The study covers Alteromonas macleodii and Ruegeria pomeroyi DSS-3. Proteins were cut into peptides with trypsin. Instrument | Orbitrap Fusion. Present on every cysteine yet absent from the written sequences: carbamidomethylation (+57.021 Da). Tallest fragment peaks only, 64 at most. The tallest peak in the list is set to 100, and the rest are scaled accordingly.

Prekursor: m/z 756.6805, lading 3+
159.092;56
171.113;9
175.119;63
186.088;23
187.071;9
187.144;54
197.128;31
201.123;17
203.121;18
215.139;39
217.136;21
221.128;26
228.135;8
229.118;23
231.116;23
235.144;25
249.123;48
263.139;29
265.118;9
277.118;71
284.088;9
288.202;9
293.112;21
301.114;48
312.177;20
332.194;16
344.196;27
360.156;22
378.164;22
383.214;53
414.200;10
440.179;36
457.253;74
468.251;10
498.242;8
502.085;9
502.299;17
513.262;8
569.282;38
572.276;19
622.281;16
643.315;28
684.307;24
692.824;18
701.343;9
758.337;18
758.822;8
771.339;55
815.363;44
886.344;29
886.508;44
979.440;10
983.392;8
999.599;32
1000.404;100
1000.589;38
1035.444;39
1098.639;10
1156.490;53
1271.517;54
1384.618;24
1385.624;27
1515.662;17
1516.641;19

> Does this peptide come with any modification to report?
None.

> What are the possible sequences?
ITFEYVMLDGVNDSDADAHR 0.99

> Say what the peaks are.
y1 175.119
a2 187.144
b2-H2O 197.128
b2 215.139
y2 312.177
b3-H2O 344.196
MLD internal 360.156
TFE internal 378.164
y3 383.214
FEY internal 440.179
y4 498.242
y5 569.282
y6 684.307
y14 2+ 758.337
y7 771.339
y9-NH3 983.392
y9 1000.404
y11 1156.490
y12 1271.517
y13 1384.618
y13 isotope 1385.624
y14 1515.662

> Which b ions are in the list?
b2.